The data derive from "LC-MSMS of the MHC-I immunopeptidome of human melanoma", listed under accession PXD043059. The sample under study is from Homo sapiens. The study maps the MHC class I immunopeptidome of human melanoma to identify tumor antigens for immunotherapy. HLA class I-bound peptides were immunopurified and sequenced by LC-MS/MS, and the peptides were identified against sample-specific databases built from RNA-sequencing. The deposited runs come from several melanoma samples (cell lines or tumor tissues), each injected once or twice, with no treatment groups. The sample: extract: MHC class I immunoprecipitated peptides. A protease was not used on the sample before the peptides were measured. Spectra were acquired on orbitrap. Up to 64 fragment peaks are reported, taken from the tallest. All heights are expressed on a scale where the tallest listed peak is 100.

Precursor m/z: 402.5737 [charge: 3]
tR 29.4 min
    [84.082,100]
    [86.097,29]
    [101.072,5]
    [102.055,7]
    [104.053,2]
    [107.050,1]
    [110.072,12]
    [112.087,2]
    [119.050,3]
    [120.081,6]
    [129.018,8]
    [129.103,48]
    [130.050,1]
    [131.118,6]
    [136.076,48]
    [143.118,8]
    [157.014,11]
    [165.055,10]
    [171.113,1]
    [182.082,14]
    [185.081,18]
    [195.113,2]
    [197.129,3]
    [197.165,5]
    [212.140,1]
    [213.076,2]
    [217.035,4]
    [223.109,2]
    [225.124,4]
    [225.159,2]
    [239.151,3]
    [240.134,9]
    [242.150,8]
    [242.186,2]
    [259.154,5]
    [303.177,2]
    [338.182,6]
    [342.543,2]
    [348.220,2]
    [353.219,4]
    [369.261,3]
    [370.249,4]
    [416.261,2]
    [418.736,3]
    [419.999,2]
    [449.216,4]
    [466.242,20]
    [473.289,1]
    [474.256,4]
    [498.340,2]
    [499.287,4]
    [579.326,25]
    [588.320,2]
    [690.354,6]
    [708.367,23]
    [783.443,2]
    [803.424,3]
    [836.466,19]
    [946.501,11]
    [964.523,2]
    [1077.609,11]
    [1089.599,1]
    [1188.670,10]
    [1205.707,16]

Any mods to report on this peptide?
No modification to report.

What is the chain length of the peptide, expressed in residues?
Its length is 9 residues.

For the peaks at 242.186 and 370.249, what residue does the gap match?
Observed 128.063, residue mass 128.059, matched to glutamine (Q).

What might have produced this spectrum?
KLQKELQRY
Certainty: almost certain

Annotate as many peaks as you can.
84.082 [Imm-K-NH3], 86.097 [Imm-L/I], 101.072 [Imm-Q], 102.055 [Imm-E], 112.087 [Imm-R-NH3], 136.076 [Imm-Y], 182.082 [y1], 225.159 [b2-NH3], 242.150 [int(LQ)], 242.186 [b2], 338.182 [y2], 353.219 [b3-NH3], 370.249 [b3], 418.736 [y6++], 449.216 [y3-NH3], 466.242 [y3], 474.256 [y7-NH3++], 498.340 [b4], 499.287 [int(LQKE)], 579.326 [y4], 690.354 [y5-H2O], 708.367 [y5], 836.466 [y6], 964.523 [y7], 1077.609 [y8], 1205.707 [precursor]

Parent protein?
Protein transport protein Sec24A (SEC24A, O95486), residues 730 to 738.

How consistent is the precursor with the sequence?
From the calculated m/z, 402.5715, an error of +5.4 ppm follows.

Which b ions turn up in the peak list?
b2, b3 and b4.

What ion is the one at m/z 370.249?
m/z 370.249: b3, the first 3 residues (KLQ), charge 1+.